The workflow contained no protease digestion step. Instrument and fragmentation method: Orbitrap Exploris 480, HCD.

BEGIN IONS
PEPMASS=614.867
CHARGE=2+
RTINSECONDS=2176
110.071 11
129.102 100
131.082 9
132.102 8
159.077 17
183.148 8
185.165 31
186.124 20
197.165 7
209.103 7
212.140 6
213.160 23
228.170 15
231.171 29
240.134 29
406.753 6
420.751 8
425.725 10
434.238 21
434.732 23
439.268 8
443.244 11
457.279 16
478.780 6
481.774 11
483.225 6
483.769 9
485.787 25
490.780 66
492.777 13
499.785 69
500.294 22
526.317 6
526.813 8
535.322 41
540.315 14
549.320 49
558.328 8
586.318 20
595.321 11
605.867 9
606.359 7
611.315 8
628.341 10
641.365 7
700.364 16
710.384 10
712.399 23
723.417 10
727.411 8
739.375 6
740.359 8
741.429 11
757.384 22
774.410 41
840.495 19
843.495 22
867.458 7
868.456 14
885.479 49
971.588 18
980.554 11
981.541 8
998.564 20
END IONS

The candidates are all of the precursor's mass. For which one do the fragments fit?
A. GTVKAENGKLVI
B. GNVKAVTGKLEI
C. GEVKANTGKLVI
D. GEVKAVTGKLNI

GTVKAENGKLVI, listed as A. For the b and y ions, the match counts are 14 for A, 3 for B, 9 for C and 2 for D.

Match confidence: firm
Marked peaks: y1 at 132.102 | y2 at 231.171 | y8 at 843.495 | y9 at 971.588 | b2 at 159.077 | b5 at 457.279 | b6 at 586.318 | b7 at 700.364 | b8 at 757.384 | b9 at 885.479 | b9++ at 443.244 | b10 at 998.564 | b10++ at 499.785 | b11++ at 549.320 | y2-H2O at 213.160 | b3-H2O at 240.134 | b5-H2O at 439.268 | b8-H2O at 739.375 | b8-NH3 at 740.359 | b9-NH3 at 868.456 | b9-H2O++ at 434.238 | b9-NH3++ at 434.732 | b10-H2O at 980.554 | b10-NH3 at 981.541 | b10-H2O++ at 490.780 | b11-H2O++ at 540.315 | a2 at 131.082 | a6 at 558.328 | precursor-H2O++ at 605.867 | precursor-NH3++ at 606.359 | internal GK at 186.124 | internal VK at 228.170